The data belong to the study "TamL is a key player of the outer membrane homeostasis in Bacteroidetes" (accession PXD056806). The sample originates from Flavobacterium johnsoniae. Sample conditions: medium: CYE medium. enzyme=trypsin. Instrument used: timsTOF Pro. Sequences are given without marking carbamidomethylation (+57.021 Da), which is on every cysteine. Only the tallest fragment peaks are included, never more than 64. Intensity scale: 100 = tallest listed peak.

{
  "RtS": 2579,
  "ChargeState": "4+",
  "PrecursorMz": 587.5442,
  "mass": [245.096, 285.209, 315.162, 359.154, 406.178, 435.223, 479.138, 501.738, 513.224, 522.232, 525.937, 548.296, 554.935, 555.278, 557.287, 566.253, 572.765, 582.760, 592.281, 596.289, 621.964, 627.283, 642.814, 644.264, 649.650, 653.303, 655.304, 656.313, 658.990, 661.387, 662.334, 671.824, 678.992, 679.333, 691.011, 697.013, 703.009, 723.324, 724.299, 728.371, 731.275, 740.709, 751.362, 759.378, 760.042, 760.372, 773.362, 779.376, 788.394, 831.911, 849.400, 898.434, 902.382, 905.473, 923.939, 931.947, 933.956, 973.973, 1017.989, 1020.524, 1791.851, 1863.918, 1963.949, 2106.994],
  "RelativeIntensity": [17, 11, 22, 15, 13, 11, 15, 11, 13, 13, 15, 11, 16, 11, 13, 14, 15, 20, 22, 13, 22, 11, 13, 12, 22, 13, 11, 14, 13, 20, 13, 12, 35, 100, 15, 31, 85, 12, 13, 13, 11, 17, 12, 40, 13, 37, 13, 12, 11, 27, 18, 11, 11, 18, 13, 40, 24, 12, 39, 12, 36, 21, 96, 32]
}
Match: AGLAATAESYKQHNQ(deam)DLINSSK (confidence 0.55) / AGLAATAESYKQHN(deam)QDLINSSK (confidence 0.25) / AGLAATAESYKQ(deam)HNQDLINSSK (confidence 0.15)
Same sequence; the site is what is uncertain.
Assigned peaks (best match):
y4: 435.223
y9-17^2: 501.738
y13^3: 525.937
y5: 548.296
y14^3: 554.935
internal YKQH: 557.287
y11^2: 642.814
y17^3: 655.304
b13-17^2: 656.313
y6: 661.387
y18^3: 678.992
y21^3: 759.378
y13-18^2: 779.376
y13^2: 788.394
y14^2: 831.911
y8: 905.473
y16^2: 931.947
y17-17^2: 973.973
y18^2: 1017.989
y15: 1791.851
y17: 1963.949